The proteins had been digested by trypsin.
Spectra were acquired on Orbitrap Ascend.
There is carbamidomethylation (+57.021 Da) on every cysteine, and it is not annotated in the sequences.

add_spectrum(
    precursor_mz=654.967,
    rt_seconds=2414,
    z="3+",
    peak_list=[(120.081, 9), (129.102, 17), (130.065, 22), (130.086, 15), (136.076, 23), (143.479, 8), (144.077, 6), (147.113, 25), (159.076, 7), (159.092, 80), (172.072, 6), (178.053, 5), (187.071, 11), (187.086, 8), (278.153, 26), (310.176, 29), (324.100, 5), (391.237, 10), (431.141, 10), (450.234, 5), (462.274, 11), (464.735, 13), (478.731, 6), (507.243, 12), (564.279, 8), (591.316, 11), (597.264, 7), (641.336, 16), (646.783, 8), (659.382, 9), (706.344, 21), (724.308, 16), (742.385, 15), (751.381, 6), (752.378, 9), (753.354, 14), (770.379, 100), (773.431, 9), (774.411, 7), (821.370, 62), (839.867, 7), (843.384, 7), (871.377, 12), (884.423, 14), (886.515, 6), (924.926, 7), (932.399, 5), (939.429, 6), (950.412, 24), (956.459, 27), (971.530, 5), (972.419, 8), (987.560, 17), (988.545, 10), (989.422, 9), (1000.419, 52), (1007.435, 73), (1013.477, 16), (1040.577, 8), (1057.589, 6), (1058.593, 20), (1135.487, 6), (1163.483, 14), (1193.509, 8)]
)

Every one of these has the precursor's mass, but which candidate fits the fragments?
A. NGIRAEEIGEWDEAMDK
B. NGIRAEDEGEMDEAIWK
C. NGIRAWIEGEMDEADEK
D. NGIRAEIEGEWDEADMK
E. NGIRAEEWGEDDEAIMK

Answer: E

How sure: 99%
Marked peaks: y1 (147.113), y2 (278.153), y3 (391.237), y4 (462.274), y5 (591.316), y6 (706.344), y7 (821.370), y8 (950.412), y9 (1007.435), y10 (1193.509), y10++ (597.264), y14++ (839.867), y16++ (924.926), b2 (172.072), b6 (641.336), b7 (770.379), b8 (956.459), b8++ (478.731), b9 (1013.477), b9++ (507.243), y1-H2O (129.102), y1-NH3 (130.086), y8-H2O (932.399), y9-H2O (989.422), b7-NH3 (753.354), b8-NH3 (939.429), a2 (144.077), a7 (742.385), int(GE-CO) (159.076), int(GE) (187.071), int(DDEA) (431.141), immonium W (159.092)